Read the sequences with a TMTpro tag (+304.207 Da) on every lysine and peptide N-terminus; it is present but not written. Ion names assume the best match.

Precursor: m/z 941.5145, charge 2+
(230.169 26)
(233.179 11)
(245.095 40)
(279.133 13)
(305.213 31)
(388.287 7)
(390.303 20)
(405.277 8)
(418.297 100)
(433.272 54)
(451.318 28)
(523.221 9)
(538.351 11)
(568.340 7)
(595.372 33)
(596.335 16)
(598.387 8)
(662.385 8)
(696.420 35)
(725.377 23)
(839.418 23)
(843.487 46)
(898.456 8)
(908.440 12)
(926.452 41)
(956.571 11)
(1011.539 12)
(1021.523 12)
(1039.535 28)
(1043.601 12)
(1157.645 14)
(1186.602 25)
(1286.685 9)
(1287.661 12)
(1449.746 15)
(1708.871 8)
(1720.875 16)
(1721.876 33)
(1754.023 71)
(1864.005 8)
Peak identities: 451.318 -> y1 | 538.351 -> y2 | 595.372 -> y3 | 696.420 -> y4 | 843.487 -> y5 | 956.571 -> y6 | 1043.601 -> y7 | 1157.645 -> y8 | 1286.685 -> y9 | 1449.746 -> y10 | 433.272 -> b1 | 596.335 -> b2 | 725.377 -> b3 | 839.418 -> b4 | 926.452 -> b5 | 1039.535 -> b6 | 1186.602 -> b7 | 1287.661 -> b8 | 908.440 -> b5-H2O | 1021.523 -> b6-H2O | 405.277 -> a1 | 568.340 -> a2 | 898.456 -> a5 | 1011.539 -> a6 | 305.213 -> whole tag
First choice: QYENSIFTGSK
Posterior probability: 0.99
Modifications: only the fixed ones | Chemical formula: C72[13C]14H134N16[15N]4O26 | Calculated mass: 1881.0129 Da | Intensity explained: 58% | Backbone bonds with an ion: 10 of 10 | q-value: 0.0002 | Protein match: Large ribosomal subunit protein mL65 (Mrps30, Q9D0G0) | Organism: Mus musculus | Precursor neutral mass: 1881.014 Da | Residues whose order the peaks leave open: none

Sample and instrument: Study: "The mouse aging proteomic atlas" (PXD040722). The sample comes from Mus musculus. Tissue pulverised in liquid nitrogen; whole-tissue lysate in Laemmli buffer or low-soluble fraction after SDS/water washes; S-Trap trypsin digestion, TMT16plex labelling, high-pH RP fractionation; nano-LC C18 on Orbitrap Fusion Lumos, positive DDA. Sample details: strain: C57BL/6J; genotype: wild type; mixed in run: ages 6, 15, 24 and 30 months. The enzyme used for digestion was trypsin. Data acquired on Orbitrap Fusion Lumos.